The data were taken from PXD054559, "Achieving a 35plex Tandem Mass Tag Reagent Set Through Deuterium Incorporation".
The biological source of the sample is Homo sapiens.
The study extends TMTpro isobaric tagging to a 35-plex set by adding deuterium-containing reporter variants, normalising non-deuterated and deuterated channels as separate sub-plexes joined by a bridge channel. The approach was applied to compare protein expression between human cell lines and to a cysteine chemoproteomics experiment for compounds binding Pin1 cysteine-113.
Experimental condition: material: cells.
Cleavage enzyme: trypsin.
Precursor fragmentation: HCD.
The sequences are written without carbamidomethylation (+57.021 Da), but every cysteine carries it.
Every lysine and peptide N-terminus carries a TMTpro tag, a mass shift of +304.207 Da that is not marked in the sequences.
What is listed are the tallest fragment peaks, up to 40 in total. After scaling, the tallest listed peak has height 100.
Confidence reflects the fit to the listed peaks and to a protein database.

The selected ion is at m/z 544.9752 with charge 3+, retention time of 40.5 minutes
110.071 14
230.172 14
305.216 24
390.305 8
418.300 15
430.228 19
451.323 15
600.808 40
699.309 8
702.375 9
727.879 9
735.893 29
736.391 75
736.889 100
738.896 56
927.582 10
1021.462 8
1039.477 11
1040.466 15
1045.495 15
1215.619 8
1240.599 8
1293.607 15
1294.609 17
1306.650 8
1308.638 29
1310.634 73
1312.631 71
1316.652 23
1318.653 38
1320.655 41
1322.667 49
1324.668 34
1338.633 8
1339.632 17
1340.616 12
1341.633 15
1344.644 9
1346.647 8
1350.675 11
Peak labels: 451.323 y1 | 430.228 y5 2+ | 1215.619 y9 | 418.300 b1 | 390.305 a1 | 305.216 tag ion
Proposed peptide: LGLGEGAEEK + a sodium ion in place of a proton (+21.982 Da) (site open)
Reliability: 0.35
Other contenders: none in contention